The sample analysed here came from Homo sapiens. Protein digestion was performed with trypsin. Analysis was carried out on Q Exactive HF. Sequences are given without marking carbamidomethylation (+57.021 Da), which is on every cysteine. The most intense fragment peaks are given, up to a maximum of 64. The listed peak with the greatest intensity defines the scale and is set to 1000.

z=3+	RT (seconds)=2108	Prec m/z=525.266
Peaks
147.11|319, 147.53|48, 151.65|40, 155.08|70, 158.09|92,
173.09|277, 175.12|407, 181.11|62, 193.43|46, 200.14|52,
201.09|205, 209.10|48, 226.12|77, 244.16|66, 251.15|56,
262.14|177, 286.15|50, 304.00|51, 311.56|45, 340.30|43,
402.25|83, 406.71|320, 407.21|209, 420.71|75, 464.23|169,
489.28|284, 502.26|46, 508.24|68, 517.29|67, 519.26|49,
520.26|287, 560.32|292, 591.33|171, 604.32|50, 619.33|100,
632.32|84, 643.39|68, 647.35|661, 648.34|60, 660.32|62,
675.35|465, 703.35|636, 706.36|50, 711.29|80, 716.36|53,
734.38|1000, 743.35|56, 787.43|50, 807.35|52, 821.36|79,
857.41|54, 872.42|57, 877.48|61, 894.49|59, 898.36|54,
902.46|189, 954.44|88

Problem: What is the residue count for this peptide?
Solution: Length: 15 residues.

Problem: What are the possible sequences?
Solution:
- YSRPQAHSSASGGIR - 0.99

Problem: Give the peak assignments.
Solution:
175.12  y1
402.25  y4
489.28  y5
560.32  y6
647.35  y7
734.38  y8
407.21  b3
632.32  b5
703.35  b6
420.71  b7^2
464.23  b8^2
158.09  y1-NH3
716.36  y8-H2O
604.32  a5
675.35  a6
519.26  p-H2O^3
181.11  int AH-CO
209.10  int AH
226.12  int PQ

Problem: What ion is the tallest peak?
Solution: The ion at m/z 734.38 is y8, corresponding to the last 8 residues (SSASGGIR), charge 1+.

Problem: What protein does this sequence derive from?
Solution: Calmodulin-regulated spectrin-associated protein 2 (CAMSAP2, Q08AD1), residues 398 to 412.

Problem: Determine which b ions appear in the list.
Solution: b3, b5, b6, b7 and b8.

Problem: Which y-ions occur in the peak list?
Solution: y1, y4, y5, y6, y7 and y8.